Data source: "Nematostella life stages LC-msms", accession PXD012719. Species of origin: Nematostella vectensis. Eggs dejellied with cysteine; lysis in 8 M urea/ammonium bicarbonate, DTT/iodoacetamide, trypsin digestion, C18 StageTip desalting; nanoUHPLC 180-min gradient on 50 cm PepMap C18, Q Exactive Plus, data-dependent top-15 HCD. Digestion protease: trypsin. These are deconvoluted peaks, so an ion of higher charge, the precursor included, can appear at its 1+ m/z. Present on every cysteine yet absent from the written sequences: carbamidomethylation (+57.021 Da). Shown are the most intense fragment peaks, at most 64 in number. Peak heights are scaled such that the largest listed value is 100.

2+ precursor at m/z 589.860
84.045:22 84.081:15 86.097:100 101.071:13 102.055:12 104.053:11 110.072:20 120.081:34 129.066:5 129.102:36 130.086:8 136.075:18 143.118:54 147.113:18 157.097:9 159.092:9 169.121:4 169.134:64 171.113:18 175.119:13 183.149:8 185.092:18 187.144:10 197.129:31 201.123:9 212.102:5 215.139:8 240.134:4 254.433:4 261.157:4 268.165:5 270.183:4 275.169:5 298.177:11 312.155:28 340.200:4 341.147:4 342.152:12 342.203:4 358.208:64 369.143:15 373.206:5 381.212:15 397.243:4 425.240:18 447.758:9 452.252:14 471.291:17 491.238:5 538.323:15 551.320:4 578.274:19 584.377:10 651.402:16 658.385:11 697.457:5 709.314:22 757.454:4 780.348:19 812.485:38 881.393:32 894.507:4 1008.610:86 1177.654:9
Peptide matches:
1) AVPVDLLLPNK (99%)
PTMs: none
Formula: C55H95N13O15
Theoretical neutral mass: 1177.7071 Da
Matched intensity: 49%
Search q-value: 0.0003
Fragment assignments:
84.045 22 unknown
84.081 15 Imm-K-NH3
86.097 100 Imm-L/I
101.071 13 unknown
102.055 12 unknown
104.053 11 unknown
110.072 20 unknown
120.081 34 unknown
129.066 5 unknown
129.102 36 y1-H2O+
130.086 8 y1-NH3+
136.075 18 unknown
143.118 54 a2+
147.113 18 y1+
157.097 9 unknown
159.092 9 unknown
169.121 4 unknown
169.134 64 unknown
171.113 18 b2+
175.119 13 unknown
183.149 8 unknown
185.092 18 unknown
187.144 10 unknown
197.129 31 unknown
201.123 9 unknown
212.102 5 unknown
215.139 8 unknown
240.134 4 unknown
254.433 4 unknown
261.157 4 y2+
268.165 5 b3+
270.183 4 unknown
275.169 5 unknown
298.177 11 unknown
312.155 28 internal-PVD
340.200 4 y3-H2O+
341.147 4 unknown
342.152 12 unknown
342.203 4 internal-DLL
358.208 64 y3+
369.143 15 unknown
373.206 5 unknown
381.212 15 unknown
397.243 4 unknown
425.240 18 internal-PVDL
447.758 9 unknown
452.252 14 unknown
471.291 17 y4+
491.238 5 unknown
538.323 15 internal-PVDLL
551.320 4 unknown
578.274 19 unknown
584.377 10 y5+
651.402 16 unknown
658.385 11 unknown
697.457 5 y6+
709.314 22 unknown
757.454 4 unknown
780.348 19 unknown
812.485 38 y7+
881.393 32 unknown
894.507 4 unknown
1008.610 86 y9+
1177.654 9 unknown